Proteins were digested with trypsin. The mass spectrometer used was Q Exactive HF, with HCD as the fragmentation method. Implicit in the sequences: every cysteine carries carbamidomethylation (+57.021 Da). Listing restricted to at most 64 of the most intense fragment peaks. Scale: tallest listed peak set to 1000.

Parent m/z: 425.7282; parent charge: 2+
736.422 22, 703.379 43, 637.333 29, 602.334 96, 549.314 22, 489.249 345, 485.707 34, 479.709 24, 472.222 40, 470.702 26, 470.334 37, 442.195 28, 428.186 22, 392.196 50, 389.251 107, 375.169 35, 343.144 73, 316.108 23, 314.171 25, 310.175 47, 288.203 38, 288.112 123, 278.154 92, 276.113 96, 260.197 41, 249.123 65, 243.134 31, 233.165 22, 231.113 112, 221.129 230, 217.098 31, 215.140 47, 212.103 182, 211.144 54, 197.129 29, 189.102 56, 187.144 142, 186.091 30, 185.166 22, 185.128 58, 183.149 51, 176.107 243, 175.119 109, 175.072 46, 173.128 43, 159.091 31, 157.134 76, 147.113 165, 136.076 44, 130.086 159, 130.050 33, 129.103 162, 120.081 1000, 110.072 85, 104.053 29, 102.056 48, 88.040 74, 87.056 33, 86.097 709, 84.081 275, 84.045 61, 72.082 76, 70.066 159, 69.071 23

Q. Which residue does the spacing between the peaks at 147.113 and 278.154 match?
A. Delta = 131.041; match: methionine (M) (residue mass 131.040).

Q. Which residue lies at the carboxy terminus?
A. K (lysine).

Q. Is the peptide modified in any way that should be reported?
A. No, none to report.

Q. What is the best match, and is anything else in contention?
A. FTLPNMK
Chance of being right: 0.99
Other candidates: n/a

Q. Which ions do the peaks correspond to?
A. imm(F) (120.081), imm(L/I) (86.097), y4 (489.249), imm(K-NH3) (84.081), a2 (221.129), internal PN (212.103), y1 (147.113), y1-H2O (129.103), y1-NH3 (130.086), imm(P) (70.066), internal TL-CO (187.144), b2-H2O (231.113), y5 (602.334), y2 (278.154), internal PNM (343.144), b2 (249.123), internal LP (211.144), internal LP-CO (183.149), y3 (392.196), internal TL (215.140), y6 (703.379), y4-NH3 (472.222), y3-NH3 (375.169), imm(N) (87.056), imm(M) (104.053), internal TL-H2O (197.129)

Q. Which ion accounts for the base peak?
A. At m/z 120.081 the ion is imm(F), which denotes the immonium ion of phenylalanine.

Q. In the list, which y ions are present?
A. y1, y2, y3, y4, y5 and y6.

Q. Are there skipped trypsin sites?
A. None present.

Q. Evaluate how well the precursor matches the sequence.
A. Error in ppm: 0.0 (calculated m/z 425.7282).